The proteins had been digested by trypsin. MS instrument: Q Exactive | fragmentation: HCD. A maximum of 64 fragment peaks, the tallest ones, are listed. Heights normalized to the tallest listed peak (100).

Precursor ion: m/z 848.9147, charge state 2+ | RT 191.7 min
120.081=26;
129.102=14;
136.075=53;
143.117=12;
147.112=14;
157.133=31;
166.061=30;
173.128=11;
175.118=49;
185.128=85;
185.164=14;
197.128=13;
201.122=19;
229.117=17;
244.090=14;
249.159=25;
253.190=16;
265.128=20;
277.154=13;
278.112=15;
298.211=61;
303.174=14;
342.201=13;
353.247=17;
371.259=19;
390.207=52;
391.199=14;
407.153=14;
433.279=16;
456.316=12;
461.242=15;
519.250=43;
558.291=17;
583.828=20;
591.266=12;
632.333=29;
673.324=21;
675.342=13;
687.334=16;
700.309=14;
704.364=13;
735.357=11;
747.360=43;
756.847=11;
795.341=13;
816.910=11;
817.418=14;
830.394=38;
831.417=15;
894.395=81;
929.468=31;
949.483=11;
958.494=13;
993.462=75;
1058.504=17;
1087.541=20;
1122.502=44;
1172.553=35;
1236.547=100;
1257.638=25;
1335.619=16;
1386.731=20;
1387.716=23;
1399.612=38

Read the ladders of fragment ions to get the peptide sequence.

Precursor record: m/z 848.9147 | charge 2+ | neutral mass 1695.815 Da.

Here is the y series, read from the C-terminus and starting from water plus a proton (19.018):
y1 175.118: +156.100 = R
y2 303.174: +128.056 = Q
y3 390.207: +87.033 = S
y4 519.250: +129.043 = E
y5 632.333: +113.083 = L/I
y6 747.360: +115.027 = D
y7 894.395: +147.035 = M(+15.99)
y8 993.462: +99.067 = V
y9 1122.502: +129.040 = E
y10 1236.547: +114.045 = N
y11 1399.612: +163.065 = Y
What remains between the final y ion and the whole peptide (MH+)? 297.21 = an unread stretch

In the b series, reading runs from the N-terminus and begins at a proton (1.007):
b2 185.128: +184.121 = a mass that would fit A + L/I
b3 298.211: +113.083 = L/I
b ion 704.364: +406.153 = an unread stretch

These singly charged ions give only part of the sequence: {184.121}LYNEVM(ox)DLESQR. Mass does not tell L from I, so L stands for either.

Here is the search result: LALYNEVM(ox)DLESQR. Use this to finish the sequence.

LA weighs 184.121, for the gap of 184.121.
The whole peptide comes to 1695.814 Da, against 1695.815 measured.

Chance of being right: 99%
Ion assignments:
136.075  Imm-Y
157.133  a2
175.118  y1
185.128  b2
201.122  EV-CO internal
229.117  EV internal
244.090  NE internal
249.159  LY-CO internal
277.154  LY internal
278.112  YN internal
298.211  b3
303.174  y2
390.207  y3
407.153  YNE internal
519.250  y4
558.291  b5-NH3
632.333  y5
687.334  b6-NH3
700.309  y11^2
704.364  b6
747.360  y6
756.847  y12^2
816.910  parent-CH4SO^2
817.418  parent-CH4SO^2 13C
830.394  y7-CH4SO
894.395  y7
929.468  y8-CH4SO
993.462  y8
1058.504  y9-CH4SO
1122.502  y9
1172.553  y10-CH4SO
1236.547  y10
1335.619  y11-CH4SO
1399.612  y11